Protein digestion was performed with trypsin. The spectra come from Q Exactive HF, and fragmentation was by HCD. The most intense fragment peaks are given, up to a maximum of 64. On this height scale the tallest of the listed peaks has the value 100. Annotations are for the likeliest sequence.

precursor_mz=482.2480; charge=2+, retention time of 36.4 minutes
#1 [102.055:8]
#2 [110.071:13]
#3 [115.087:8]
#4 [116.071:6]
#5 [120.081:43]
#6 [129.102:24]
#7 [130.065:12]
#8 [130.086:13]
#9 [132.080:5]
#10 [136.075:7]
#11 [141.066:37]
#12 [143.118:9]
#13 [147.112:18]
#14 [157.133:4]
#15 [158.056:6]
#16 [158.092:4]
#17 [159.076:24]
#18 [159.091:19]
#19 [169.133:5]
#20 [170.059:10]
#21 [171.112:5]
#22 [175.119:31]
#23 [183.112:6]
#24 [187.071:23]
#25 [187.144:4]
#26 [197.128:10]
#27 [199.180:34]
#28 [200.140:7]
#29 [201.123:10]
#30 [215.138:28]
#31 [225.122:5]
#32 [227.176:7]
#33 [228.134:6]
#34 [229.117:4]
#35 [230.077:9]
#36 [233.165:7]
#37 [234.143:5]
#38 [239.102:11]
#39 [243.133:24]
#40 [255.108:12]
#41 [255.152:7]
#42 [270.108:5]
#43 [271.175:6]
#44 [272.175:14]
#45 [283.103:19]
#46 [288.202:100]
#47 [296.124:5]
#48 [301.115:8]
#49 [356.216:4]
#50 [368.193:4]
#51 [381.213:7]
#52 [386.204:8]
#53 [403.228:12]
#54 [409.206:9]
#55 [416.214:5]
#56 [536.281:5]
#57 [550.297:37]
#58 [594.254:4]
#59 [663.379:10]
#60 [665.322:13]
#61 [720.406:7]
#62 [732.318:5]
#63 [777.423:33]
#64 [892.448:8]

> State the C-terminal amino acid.
The residue is arginine (R).

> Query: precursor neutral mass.
It comes to 962.481 Da, via (m/z − 1.00728) × 2.

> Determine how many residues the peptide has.
9 residues.

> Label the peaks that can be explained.
y1 +R at 175.119, y2 +L at 288.202, y3 +D at 403.228, y4 +F at 550.297, y5 +I at 663.379, y6 +G at 720.406, y7 +G at 777.423, y8 +D at 892.448, b2 +AD at 187.071, b4 +GG at 301.115, y1-NH3 at 158.092, y2-NH3 at 271.175, y3-NH3 at 386.204, b4-H2O at 283.103, a2 at 159.076, internal-GI-CO at 143.118, internal-GI at 171.112, internal-DL-CO at 201.123, internal-GGI at 228.134, internal-DL at 229.117, internal-DGG at 230.077, immonium F at 120.081

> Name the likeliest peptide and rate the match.
ADGGIFDLR [high, 99%]

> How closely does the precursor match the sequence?
That is an error of -0.7 ppm, since the calculated m/z is 482.2483.

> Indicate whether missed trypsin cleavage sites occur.
No, none.

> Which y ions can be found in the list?
y1, y2, y3, y4, y5, y6, y7 and y8.

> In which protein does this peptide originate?
Uncharacterized protein (PCOR1329_LOCUS78623, A0ABN9XPF7, Prorocentrum cordatum), residues 120 to 128.